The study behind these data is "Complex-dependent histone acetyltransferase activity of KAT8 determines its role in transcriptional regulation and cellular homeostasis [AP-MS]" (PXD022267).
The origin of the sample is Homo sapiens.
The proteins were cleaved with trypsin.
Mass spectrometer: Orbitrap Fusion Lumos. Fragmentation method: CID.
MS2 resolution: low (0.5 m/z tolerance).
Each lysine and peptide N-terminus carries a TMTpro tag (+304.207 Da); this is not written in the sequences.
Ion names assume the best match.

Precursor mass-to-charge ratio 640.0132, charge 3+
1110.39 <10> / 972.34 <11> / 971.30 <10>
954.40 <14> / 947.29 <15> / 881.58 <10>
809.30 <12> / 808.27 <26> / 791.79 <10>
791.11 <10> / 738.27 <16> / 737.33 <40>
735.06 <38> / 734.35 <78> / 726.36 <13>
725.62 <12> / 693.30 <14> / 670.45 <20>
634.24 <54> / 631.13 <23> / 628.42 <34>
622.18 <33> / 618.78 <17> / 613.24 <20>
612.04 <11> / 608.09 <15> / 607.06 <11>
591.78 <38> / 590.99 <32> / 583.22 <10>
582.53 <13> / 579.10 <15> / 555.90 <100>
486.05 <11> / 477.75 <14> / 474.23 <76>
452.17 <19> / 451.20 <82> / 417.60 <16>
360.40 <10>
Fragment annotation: 555.90 = b7^2+ | 451.20 = y1 | 734.35 = b10^2+ | 474.23 = b6^2+ | 634.24 = prec-H2O^3+ | 737.33 = b4 | 591.78 = y7^2+ | 808.27 = y4 | 670.45 = b9^2+ | 613.24 = b8^2+ | 452.17 = y1 iso1 | 417.60 = b5^2+ | 738.27 = b4 iso1 | 947.29 = b6 | 579.10 = y2 | 693.30 = y3 | 954.40 = y5-NH3 | 809.30 = y4 iso1 | 486.05 = y5^2+ | 1110.39 = b7 | 971.30 = y5
Leading candidate: STPM[Oxidation]PLYDNQK (confidence 90%); or STP[Oxidation]MPLYDNQK (confidence 5%)
Same sequence; the site is what is uncertain.
Elemental formula: C72[13C]14H138N16[15N]4O26S; Explained intensity: 68%; Backbone bonds with an ion: 7 of 10; Protein's organism: Homo sapiens